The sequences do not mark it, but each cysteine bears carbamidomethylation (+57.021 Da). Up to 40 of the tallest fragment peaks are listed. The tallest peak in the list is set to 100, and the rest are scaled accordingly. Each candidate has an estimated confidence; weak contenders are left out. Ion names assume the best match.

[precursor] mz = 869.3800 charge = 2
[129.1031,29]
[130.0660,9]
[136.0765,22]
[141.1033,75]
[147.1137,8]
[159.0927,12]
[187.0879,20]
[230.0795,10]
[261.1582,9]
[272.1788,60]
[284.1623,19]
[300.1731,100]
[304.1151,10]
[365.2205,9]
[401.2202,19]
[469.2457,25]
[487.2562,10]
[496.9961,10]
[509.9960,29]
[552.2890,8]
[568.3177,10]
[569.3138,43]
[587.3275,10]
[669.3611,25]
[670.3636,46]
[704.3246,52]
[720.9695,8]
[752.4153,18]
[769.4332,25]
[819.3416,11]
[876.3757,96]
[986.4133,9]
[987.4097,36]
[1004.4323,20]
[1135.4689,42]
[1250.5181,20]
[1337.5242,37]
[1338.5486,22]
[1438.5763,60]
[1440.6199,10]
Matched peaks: y1-H2O (129.1031), y1 (147.1137), W immonium (159.0927), internal GDG (230.0795), y2 (261.1582), a2 (272.1788), b2 (300.1731), internal TSD (304.1151), b3 (401.2202), y6 (704.3246), y7 (819.3416), y8 (876.3757), y9-H2O (986.4133), y9-NH3 (987.4097), y9 (1004.4323), y10 (1135.4689), y11 (1250.5181), y12 (1337.5242), y13 (1438.5763)
Ranked matches:
1) LWTSDMQGDGEEQNK (99%)
Elemental formula: C71H108N20O29S; Monoisotopic mass: 1736.7312 Da; Precursor mass error: +8.2 ppm; From protein: 14-3-3 protein epsilon (YWHAE, P62258); Protein positions: 230-244; Organism: Homo sapiens; Measured neutral mass: 1736.745 Da; Order not shown by the fragments: L1-W2, G10-Q13

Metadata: The specimen is from Homo sapiens. Fragmentation was carried out by HCD.